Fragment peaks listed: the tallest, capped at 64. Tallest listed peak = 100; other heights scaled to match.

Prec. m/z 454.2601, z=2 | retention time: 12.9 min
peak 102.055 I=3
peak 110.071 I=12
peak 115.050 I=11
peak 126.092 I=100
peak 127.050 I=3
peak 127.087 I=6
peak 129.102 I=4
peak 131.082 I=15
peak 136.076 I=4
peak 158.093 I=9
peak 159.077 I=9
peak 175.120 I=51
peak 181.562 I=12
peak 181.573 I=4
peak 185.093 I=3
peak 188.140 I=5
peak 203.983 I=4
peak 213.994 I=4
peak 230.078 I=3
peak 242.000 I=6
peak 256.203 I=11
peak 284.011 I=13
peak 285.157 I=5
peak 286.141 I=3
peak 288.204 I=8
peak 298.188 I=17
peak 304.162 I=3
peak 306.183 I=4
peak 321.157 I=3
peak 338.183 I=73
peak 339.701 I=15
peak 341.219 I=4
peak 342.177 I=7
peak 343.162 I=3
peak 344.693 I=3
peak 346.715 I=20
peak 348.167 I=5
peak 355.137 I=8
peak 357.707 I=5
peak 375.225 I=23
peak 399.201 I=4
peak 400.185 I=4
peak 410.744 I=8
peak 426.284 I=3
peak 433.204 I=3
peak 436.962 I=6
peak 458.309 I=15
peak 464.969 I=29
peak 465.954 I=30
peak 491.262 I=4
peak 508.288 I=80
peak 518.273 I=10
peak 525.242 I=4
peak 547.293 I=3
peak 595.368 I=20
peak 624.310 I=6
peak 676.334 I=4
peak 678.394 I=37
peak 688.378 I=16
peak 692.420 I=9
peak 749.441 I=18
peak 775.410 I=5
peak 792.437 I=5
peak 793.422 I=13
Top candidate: SAGPHK[+42.0106]LR
Est. probability: 99%
Chemical formula: C39H66N14O11
Calculated monoisotopic mass: 906.5035 Da
Precursor mass error: +2.3 ppm
Intensity explained: 40%
Bonds covered: 7 of 7
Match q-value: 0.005
From protein: Small ribosomal subunit protein eS4B (RPS4B, P0CX36)
Protein's organism: Saccharomyces cerevisiae
Observed mass: 906.506 Da
Peptide ends: one end was not made by the enzyme
Peak assignments:
126.092: imm K(ac)-NH3
175.120: y1
375.225: y6^2
346.715: y5^2
595.368: y4
749.441: y6
298.188: y4^2
131.082: a2
458.309: y3
110.071: imm H
692.420: y5
158.093: y1-NH3
159.077: b2
288.204: y2
410.744: y7^2

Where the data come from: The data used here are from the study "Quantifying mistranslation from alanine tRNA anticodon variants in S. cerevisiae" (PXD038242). Material from Saccharomyces cerevisiae was analysed. Recorded for this sample: material: cells; medium: medium lacking leucine and uracil. The protease here was trypsin. Data were collected with HCD fragmentation on Orbitrap Eclipse.